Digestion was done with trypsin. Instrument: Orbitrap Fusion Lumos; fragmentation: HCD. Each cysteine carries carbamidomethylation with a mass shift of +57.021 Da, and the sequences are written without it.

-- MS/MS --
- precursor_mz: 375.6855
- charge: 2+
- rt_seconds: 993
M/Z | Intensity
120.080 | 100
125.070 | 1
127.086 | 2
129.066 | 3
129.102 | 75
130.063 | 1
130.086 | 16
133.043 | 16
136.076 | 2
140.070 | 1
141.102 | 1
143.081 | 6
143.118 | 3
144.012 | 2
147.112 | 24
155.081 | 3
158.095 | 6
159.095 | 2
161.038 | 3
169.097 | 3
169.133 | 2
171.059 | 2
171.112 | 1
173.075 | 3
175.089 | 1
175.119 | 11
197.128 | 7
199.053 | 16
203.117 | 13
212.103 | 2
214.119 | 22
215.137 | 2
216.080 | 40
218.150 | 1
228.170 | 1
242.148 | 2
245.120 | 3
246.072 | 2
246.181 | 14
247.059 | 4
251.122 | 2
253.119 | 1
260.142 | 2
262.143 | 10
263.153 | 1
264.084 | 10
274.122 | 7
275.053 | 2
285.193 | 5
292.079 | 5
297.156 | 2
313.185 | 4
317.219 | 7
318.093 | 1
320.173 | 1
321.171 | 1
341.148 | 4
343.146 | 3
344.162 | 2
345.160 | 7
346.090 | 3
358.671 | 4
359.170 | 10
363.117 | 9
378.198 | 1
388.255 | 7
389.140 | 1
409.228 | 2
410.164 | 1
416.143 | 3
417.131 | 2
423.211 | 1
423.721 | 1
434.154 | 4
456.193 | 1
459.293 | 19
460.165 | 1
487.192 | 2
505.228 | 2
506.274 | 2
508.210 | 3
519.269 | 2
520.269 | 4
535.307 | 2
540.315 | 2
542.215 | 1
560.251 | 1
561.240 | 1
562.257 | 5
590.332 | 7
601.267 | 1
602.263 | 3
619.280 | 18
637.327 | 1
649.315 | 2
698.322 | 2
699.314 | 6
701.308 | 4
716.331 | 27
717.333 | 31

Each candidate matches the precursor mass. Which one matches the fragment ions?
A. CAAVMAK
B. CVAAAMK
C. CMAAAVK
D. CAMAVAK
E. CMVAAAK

Answer: C
Matches among the b and y ions: 3 for A, 2 for B, 9 for C, 7 for D and 5 for E.

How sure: almost certain
Annotated peaks: {"y1": 147.112, "y2": 246.181, "y3": 317.219, "y4": 388.255, "y5": 459.293, "y6": 590.332, "b2": 292.079, "b3": 363.117, "b4": 434.154, "y1-H2O": 129.102, "y1-NH3": 130.086, "y2-H2O": 228.170, "b4-H2O": 416.143, "a1": 133.043, "a2": 264.084}